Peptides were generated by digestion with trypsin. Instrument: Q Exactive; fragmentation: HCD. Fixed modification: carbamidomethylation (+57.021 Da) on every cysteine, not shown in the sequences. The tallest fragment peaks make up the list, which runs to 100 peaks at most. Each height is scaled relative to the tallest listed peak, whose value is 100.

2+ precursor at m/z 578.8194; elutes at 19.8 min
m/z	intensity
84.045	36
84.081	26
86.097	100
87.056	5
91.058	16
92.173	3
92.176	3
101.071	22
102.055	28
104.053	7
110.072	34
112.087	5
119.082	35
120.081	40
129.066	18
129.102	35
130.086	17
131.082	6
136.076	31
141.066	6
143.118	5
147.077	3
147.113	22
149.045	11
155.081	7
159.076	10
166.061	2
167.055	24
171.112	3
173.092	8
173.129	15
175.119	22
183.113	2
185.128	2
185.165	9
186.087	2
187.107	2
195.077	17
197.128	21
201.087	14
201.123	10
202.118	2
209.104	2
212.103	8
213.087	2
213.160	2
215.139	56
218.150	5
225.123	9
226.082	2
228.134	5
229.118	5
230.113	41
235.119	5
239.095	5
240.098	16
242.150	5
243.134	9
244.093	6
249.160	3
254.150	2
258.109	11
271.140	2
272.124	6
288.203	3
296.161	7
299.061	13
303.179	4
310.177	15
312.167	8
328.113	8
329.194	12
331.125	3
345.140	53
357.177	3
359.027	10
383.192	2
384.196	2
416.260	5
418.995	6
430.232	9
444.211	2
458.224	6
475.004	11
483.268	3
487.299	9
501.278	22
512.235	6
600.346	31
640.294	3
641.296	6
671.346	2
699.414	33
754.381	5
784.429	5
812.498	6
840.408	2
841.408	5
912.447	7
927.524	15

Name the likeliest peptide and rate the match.
TQDIVVATPGR (confidence 99%)

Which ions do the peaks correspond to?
{"Imm-L/I": 86.097, "b3+": 345.140, "b2+": 230.113, "Imm-Q-NH3": 84.045, "y7+": 699.414, "y6+": 600.346, "Imm-Q": 101.071, "y5+": 501.278, "y1+": 175.119, "y9+": 927.524, "y3+": 329.194, "a4+": 430.232, "b3-NH3+": 328.113, "b2-H2O+": 212.103, "y3-NH3+": 312.167, "b4+": 458.224, "y8+": 812.498, "Imm-R-NH3": 112.087, "y5-H2O+": 483.268, "int. QDI": 357.177, "b2-NH3+": 213.087, "a2+": 202.118}

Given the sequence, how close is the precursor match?
The m/z should be 578.8197 in theory, so the error is -0.5 ppm.

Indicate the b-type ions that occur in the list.
b2, b3 and b4.

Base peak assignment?
Ion: Imm-L/I. m/z: 86.097. Corresponds to the immonium ion of leucine or isoleucine.